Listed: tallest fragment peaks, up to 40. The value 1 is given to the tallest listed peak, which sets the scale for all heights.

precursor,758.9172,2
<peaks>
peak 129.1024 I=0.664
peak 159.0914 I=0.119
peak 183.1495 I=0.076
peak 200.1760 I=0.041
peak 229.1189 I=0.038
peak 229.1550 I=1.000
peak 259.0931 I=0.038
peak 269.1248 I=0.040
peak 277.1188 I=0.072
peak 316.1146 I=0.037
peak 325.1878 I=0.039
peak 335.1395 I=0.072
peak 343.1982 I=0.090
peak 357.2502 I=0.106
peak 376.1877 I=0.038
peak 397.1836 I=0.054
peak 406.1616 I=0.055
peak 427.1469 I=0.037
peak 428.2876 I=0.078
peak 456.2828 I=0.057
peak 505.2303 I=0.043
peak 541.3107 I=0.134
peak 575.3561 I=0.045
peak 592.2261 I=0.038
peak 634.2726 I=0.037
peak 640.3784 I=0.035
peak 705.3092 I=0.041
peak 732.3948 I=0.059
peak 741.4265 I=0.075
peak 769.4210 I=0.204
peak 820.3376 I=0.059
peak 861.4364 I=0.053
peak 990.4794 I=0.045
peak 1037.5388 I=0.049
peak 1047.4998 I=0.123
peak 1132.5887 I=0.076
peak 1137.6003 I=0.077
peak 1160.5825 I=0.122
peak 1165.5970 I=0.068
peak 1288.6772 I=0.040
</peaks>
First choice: KVDIFEEEGLKPL (prob. 99%)
Mods: none; Chemical formula: C70H113N15O22; Precursor error: +0.9 ppm; Matched intensity: 54%; Bond coverage: 8 of 12; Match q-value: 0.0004; Protein match: Regulator of chromosome condensation (ran-3, Q18211); Organism: Caenorhabditis elegans; Cleavage: one end was not made by the enzyme
Interpreted peaks: y2+ 229.1550, y3+ 357.2502, b3+ 343.1982, b4+ 456.2828, b6+ 732.3948, b7+ 861.4364, b8+ 990.4794, b9+ 1047.4998, b10+ 1160.5825, b11+ 1288.6772, b3-H2O+ 325.1878, a2+ 200.1760, a4+ 428.2876, a10+ 1132.5887, int(DI) 229.1189, int(EE) 259.0931, int(FE) 277.1188, int(EEG) 316.1146, int(DIF) 376.1877, int(FEE) 406.1616, int(DIFE) 505.2303

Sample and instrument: The sample originates from Caenorhabditis elegans. enzyme=chymotrypsin.